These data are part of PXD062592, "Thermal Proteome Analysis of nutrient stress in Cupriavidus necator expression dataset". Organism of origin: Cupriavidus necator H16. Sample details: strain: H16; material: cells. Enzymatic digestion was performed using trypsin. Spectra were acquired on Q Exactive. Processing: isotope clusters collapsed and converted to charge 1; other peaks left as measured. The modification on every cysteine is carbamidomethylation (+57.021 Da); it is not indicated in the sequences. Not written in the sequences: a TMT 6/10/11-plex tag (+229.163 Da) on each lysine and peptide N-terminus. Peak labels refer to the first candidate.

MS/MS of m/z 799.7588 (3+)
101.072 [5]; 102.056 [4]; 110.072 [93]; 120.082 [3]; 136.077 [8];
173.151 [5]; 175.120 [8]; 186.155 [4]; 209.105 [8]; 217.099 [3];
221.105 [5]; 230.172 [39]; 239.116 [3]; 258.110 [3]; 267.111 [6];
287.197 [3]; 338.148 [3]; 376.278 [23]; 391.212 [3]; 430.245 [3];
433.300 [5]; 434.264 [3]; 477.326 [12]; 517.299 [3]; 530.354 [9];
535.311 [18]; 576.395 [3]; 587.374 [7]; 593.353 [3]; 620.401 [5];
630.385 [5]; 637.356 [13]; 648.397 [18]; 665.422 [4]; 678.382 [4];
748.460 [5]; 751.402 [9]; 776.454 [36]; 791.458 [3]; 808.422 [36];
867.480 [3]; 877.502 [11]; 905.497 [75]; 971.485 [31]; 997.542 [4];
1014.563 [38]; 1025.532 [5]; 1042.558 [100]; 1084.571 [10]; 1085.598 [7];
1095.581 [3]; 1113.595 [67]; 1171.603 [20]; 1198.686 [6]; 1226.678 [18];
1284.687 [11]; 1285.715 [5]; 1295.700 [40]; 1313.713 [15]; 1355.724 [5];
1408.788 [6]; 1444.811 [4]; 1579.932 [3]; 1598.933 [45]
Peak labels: [(376.278, "y1 +K"), (477.326, "y2 +T"), (637.356, "y3 +C"), (751.402, "y4 +N"), (808.422, "y5 +G"), (971.485, "y6 +Y"), (1084.571, "y7 +L"), (1171.603, "y8 +S"), (1284.687, "y9 +L"), (1355.724, "y10 +A"), (287.197, "b1 +G"), (434.264, "b2 +F"), (535.311, "b3 +T"), (648.397, "b4 +L"), (776.454, "b5 +Q"), (905.497, "b6 +E"), (1042.558, "b7 +H"), (1113.595, "b8 +A"), (1226.678, "b9 +L"), (1313.713, "b10 +S"), (517.299, "b3-H2O"), (630.385, "b4-H2O"), (1025.532, "b7-NH3"), (1095.581, "b8-H2O"), (1295.700, "b10-H2O"), (1408.788, "b11-H2O"), (620.401, "a4"), (748.460, "a5"), (877.502, "a6"), (1014.563, "a7"), (1085.598, "a8"), (1198.686, "a9"), (1285.715, "a10"), (209.105, "internal HA"), (239.116, "internal EH-CO"), (258.110, "internal QE"), (267.111, "internal EH"), (338.148, "internal EHA"), (101.072, "imm. Q"), (102.056, "imm. E"), (110.072, "imm. H"), (120.082, "imm. F"), (136.077, "imm. Y"), (230.172, "tag ion")]
Leading candidate: GFTLQEHALSLYGNCTK
Probability: 99%
Modifications: only the fixed ones; Formula: C101[13C]8H171N25[15N]2O31S; Error: -0.8 ppm; Bonds covered: 16 of 16; From protein: Ferric uptake regulation protein (fur, Q0K703); Taxon: Cupriavidus necator; Order not fixed by the main ion series: none